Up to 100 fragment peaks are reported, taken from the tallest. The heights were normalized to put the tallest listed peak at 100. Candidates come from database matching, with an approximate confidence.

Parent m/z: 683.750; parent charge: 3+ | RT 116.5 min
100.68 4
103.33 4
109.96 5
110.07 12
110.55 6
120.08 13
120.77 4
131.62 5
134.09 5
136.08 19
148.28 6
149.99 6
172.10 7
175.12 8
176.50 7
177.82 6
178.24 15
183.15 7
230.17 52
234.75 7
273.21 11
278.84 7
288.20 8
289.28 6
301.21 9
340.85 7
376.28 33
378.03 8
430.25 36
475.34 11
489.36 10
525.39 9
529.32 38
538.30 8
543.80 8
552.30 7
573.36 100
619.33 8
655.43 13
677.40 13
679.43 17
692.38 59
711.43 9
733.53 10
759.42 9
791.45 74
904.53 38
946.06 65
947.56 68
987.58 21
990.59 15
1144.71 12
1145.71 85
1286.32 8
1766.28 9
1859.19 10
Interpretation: (tmt)-AEVYVIPWEK(tmt)K(tmt) 0.99
Calculated mass: 2048.2279 Da
Bond coverage: 8 of 10
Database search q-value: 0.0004
Fragment matches: imm(Y) at 136.08; cleaved tag at 230.17; a1 at 273.21; b1 at 301.21; y1 at 376.28; b2 at 430.25; b3 at 529.32; y5++ at 573.36; y7++ at 679.43; b4 at 692.38; y2 at 733.53; b5 at 791.45; b6 at 904.53; y5 at 1145.71

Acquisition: The sample comes from Felis catus. Experimental condition: material: kidney medulla. Protein digestion was performed with trypsin. Mass spectrometer: Orbitrap Fusion Lumos.